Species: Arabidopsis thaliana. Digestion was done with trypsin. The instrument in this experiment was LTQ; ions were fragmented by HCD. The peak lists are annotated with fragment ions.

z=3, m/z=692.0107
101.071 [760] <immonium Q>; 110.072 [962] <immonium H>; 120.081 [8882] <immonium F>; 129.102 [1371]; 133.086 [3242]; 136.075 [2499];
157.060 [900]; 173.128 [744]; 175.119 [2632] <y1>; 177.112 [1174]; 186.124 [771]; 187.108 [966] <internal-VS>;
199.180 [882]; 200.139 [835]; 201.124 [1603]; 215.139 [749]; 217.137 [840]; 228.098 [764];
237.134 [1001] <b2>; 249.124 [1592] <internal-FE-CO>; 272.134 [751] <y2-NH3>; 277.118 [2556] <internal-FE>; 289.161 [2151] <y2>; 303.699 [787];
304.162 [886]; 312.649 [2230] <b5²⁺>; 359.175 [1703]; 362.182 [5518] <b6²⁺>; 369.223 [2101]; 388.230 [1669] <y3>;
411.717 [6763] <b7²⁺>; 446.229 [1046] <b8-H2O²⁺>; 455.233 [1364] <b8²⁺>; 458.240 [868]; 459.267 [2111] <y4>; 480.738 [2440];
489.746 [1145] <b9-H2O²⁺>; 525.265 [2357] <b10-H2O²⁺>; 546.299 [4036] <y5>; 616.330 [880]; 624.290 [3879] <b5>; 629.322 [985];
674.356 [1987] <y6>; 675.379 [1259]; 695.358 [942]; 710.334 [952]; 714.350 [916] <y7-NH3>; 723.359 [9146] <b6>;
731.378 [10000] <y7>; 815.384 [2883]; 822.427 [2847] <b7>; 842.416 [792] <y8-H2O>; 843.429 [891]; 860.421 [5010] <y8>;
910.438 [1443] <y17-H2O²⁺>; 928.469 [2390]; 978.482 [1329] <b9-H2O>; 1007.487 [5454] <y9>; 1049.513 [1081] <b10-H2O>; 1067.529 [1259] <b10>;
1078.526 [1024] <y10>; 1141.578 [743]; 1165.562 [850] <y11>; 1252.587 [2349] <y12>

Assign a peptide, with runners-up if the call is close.
HVC[+57.0215]INVVSSAFEGQSAVNR, confident, 99%

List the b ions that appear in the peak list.
b2, b5, b6, b7, b8 and b10.